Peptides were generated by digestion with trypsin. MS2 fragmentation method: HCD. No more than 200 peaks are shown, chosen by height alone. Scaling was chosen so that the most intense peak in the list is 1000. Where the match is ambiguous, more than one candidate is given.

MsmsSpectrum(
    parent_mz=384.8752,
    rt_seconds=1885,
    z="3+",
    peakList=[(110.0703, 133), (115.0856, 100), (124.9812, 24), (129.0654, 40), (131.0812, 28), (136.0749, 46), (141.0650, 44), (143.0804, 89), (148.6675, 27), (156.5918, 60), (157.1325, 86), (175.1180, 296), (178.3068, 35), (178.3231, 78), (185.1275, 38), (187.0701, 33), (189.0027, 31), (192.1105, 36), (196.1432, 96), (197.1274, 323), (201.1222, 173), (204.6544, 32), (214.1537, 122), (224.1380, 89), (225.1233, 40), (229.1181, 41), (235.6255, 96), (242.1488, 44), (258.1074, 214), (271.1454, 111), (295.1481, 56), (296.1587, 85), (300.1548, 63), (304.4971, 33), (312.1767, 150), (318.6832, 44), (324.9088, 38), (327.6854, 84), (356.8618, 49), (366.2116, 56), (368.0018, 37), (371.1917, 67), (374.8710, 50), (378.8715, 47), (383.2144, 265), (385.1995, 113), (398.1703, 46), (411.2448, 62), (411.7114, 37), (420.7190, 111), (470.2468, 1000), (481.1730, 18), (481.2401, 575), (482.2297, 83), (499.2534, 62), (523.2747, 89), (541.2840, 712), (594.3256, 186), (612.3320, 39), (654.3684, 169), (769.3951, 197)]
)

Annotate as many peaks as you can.
110.07: imm(H)
115.09: int. AA-CO
143.08: int. AA
156.59: y2^2
157.13: int. LA-CO
175.12: y1
185.13: int. LA
187.07: int. AD
192.11: y3^2
201.12: int. DL-CO
214.15: a2
224.14: b2-H2O
225.12: b2-NH3
229.12: int. DL
235.63: y4^2
242.15: b2
258.11: int. AAD
271.15: y5^2
295.15: y2-NH3
296.16: b3-NH3
300.15: int. ADL
312.18: y2
318.68: y6-H2O^2
327.69: y6^2
366.21: b4-H2O
371.19: int. LAAD
378.87: precursor-H2O^3
383.21: y3
411.71: y8-H2O^2
420.72: y8^2
470.25: y4
481.24: b5-H2O
482.23: b5-NH3
499.25: b5
523.27: y5-H2O
541.28: y5
594.33: b6-H2O
612.33: b6
654.37: y6
769.40: y7

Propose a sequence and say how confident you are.
* QLAADLASAHR: 99%

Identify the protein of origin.
BY PROTMAP: gi|472588572|gb|EMS26044.1| paired amphipathic helix protein Sin3a [Rhodosporidium toruloides NP11] gi|647396361|emb|CDR38474.1| RHTO0S03e09912g1_1 [Rhodosporidium toruloides] (FGENESH: predicted gene_1.462, A0A0K3CBT2, Rhodotorula toruloides), residues 1157 to 1167 (not unique: other genes encoding it, 2).